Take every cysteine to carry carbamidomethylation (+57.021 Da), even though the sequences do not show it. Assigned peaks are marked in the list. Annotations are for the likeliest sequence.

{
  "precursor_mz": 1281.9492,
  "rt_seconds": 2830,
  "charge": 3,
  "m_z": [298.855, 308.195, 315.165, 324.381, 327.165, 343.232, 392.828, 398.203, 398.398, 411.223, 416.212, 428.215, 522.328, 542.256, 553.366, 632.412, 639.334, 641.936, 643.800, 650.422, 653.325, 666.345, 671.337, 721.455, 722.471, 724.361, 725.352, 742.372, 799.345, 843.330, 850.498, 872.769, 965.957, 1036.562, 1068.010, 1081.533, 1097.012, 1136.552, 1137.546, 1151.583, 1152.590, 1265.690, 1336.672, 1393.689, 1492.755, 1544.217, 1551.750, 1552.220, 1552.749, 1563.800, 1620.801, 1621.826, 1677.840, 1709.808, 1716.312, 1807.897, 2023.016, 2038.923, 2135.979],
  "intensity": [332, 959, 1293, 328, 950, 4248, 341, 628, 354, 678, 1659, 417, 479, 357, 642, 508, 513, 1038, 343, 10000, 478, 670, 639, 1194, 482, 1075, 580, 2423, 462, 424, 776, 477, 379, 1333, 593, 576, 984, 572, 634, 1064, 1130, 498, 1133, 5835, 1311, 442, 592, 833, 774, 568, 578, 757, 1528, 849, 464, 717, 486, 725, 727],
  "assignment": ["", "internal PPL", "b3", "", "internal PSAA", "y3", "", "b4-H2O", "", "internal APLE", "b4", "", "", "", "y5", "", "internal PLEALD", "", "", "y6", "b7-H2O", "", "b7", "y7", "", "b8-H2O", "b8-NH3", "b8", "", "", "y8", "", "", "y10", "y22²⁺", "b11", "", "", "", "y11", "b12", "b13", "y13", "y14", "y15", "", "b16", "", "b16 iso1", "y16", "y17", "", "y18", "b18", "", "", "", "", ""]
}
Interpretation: SQVTPSAAPLEALDGNTGPACEGGAVGGQDGEEAPPLPVK (near certain)
Modified residues: only the fixed ones; Calculated mass: 3842.8269 Da; Intensity explained: 76%; Backbone bonds with an ion: 22 of 39; Protein's organism: Canis lupus; Order not shown by the fragments: S1-V3, P5-A7, P9-E11, D14-N16, T17-G18, P19-E22, G28-Q29, G31-E32, P36-L37, P38-K40

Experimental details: Source species: Canis lupus lupus. The sample: material: periodontal ligament stem cells. Proteins were proteolysed with trypsin. Instrument | Q Exactive.